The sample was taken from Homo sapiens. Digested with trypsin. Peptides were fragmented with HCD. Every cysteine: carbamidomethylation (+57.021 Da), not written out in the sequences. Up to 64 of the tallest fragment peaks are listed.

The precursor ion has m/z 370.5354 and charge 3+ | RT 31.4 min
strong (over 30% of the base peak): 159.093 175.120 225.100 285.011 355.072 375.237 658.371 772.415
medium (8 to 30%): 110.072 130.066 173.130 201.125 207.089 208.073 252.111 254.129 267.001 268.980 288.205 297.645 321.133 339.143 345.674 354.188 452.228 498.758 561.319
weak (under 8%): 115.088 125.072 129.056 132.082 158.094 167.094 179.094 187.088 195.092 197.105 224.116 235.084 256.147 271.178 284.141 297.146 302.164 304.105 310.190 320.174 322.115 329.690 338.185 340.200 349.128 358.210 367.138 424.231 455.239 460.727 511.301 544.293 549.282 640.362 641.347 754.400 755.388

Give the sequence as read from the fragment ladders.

Precursor (3+) at m/z 370.5354: neutral mass 1108.584 Da.

y-ion ladder, read starting at the C-terminus, from H2O plus a proton (19.018):
y1 175.120: +156.102 = R
y2 288.205: +113.085 = L/I
y3 375.237: +87.032 = S
y4 561.319: +186.082 = W
y5 658.371: +97.052 = P
y6 772.415: +114.044 = N
From the end of the y ladder to the whole peptide (MH+): 337.18 = a stretch of undetermined residues

The b series is read from the N-terminus and starts from a proton (1.007):
b2 201.125: +200.118 = possibly L/I + S, or T + V
b3 338.185: +137.060 = H
b4 452.228: +114.043 = N
b5 549.282: +97.054 = P

Result: <gap 200.118>HNPWSLR, incomplete where a mass is shown. Each L may be isoleucine.

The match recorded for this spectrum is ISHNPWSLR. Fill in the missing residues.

200.118 Da is IS, whose residues add up to 200.116.
The whole peptide comes to 1108.578 Da, against 1108.584 measured.

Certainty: very strong, 99%
Fragment assignments: y3+ 375.237; internal-SH 225.100; y5+ 658.371; y1+ 175.120; y6+ 772.415; Imm-W 159.093; y4+ 561.319; Imm-H 110.072; internal-HN 252.111; a2+ 173.130; internal-SHN 339.143; b4+ 452.228; y2+ 288.205; internal-SHN-H2O 321.133; b2+ 201.125; internal-SH-H2O 207.089; y8++ 498.758; y5++ 329.690; internal-PW 284.141; y1-NH3+ 158.094; b3-H2O+ 320.174; b3+ 338.185; internal-HN-CO 224.116; y6-NH3+ 755.388; y2-NH3+ 271.178; internal-PW-CO 256.147; internal-SH-CO 197.105; y5-NH3+ 641.347; y3-NH3+ 358.210; a3+ 310.190; y5-H2O+ 640.362; b5+ 549.282; a4+ 424.231; y4-NH3+ 544.293; y7++ 455.239; y6-H2O+ 754.400